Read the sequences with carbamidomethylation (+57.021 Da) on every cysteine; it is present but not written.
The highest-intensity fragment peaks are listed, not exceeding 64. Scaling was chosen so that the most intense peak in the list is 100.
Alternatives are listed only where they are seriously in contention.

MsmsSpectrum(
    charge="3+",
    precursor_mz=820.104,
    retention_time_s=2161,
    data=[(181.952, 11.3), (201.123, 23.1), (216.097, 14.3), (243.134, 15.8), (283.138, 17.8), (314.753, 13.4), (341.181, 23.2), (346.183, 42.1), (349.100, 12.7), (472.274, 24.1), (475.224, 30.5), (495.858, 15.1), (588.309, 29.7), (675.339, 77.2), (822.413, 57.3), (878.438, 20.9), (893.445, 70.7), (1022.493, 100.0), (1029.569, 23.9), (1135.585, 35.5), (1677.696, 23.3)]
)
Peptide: LSGTLPANIGALSQLEAFSLEGNR
Estimated confidence: good, 90%
Elemental formula: C107H176N30O36
Calculated monoisotopic mass: 2457.2864 Da
Explained intensity: 82%
Bonds covered: 10 of 23
Source protein: Leucine-rich repeat (LRR) family protein (At1g33590, A0A1P8AWX3)
Precursor neutral mass: 2457.290 Da
Residues the ladder does not order: L1-S2, G3-L5, P6-Q14, G22-R24
Explained peaks: 1022.493 is y9, 675.339 is y6, 893.445 is y8, 822.413 is y7, 346.183 is y3, 1135.585 is y10, 475.224 is y4, 588.309 is y5, 472.274 is b5, 341.181 is b4-H2O, 201.123 is b2, 283.138 is int(PAN), 243.134 is int(LE), 216.097 is int(SQ)

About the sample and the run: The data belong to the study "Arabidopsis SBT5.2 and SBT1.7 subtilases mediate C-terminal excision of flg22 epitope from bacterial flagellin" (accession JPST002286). Protein cleavage by trypsin. Measured on Q Exactive (HCD).